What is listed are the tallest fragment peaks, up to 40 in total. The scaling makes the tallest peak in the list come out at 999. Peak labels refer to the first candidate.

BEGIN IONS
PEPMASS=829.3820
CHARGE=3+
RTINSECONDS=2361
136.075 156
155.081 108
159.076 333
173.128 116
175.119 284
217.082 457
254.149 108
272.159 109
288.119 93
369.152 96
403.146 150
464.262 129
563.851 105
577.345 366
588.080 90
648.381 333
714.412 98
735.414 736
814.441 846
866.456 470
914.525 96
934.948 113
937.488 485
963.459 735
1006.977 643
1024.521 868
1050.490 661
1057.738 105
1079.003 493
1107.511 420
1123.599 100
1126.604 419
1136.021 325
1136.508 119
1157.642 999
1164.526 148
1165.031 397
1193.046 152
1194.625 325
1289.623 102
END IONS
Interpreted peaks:
1024.52: y10
735.41: y7
963.46: y20 2+
1050.49: y22 2+
1006.98: y21 2+
1079.00: y23 2+
937.49: y9
866.46: y8
1107.51: y24 2+
1165.03: y26 2+ M+1
577.35: y5
648.38: y6
159.08: b2
1194.63: y12
1136.02: y25 2+
175.12: y1
1193.05: y27 2+
1164.53: y26 2+
464.26: y4
934.95: y19 2+
272.16: int(SAL)
254.15: int(SAL-H2O)
1123.60: y11
369.15: b6-H2O
Call: TGGGGGSSGGSGSRDDAVSAMSALFAAR
Match confidence: confident, 99%
Competing matches: nothing close
Elemental formula: C98H160N34O40S
Calculated mass: 2485.1252 Da
Precursor mass error: -0.4 ppm
Share of listed intensity explained: 69%
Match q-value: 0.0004
Measured neutral mass: 2485.124 Da
Stretches of unproven order: G10-D16, F25-A27

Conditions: Digestion protease: trypsin. Tandem mass spectra were obtained on Orbitrap Fusion.